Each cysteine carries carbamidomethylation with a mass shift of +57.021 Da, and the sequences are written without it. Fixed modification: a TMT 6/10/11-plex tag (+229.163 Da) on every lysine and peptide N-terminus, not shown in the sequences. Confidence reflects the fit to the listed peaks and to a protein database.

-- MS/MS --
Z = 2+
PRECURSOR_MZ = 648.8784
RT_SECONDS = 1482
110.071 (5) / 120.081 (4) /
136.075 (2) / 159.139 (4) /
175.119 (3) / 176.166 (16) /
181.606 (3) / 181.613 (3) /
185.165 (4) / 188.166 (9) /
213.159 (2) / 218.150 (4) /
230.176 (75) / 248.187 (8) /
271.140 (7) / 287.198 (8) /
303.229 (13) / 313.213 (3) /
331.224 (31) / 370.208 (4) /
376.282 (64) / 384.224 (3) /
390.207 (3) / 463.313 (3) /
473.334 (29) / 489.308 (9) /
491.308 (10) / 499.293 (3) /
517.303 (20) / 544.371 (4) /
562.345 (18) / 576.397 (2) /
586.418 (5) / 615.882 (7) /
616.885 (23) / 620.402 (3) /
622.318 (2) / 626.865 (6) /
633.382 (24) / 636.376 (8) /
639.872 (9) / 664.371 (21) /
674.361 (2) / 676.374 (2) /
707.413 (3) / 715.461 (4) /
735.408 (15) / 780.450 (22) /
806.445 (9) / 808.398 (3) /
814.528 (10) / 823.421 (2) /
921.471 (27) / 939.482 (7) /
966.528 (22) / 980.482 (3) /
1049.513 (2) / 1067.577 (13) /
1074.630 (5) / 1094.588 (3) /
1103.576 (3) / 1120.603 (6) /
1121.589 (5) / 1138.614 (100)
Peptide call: TWFAADK
Probability correct: 0.99
Chemical formula: C56[13C]8H95N11[15N]2O15
Calculated mass: 1295.7280 Da
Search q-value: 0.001
Protein match: Fumarate reductase flavoprotein subunit (frdA, P00363)
Neutral mass: 1295.742 Da
Marked peaks: y1+ +K (376.282), y2+ +D (491.308), y3+ +A (562.345), y4+ +A (633.382), y5+ +F (780.450), y6+ +W (966.528), b1+ +T (331.224), b2+ +W (517.303), b3+ +F (664.371), b4+ +A (735.408), b5+ +A (806.445), b6+ +D (921.471), b2-H2O+ (499.293), a1+ (303.229), a2+ (489.308), a3+ (636.376), a4+ (707.413), precursor-H2O++ (639.872), immonium F (120.081)

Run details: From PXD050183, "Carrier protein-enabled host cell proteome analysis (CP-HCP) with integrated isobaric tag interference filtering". Species: Escherichia coli. Proteolysis was carried out with trypsin. Fragmentation by HCD; spectra measured on Orbitrap Fusion.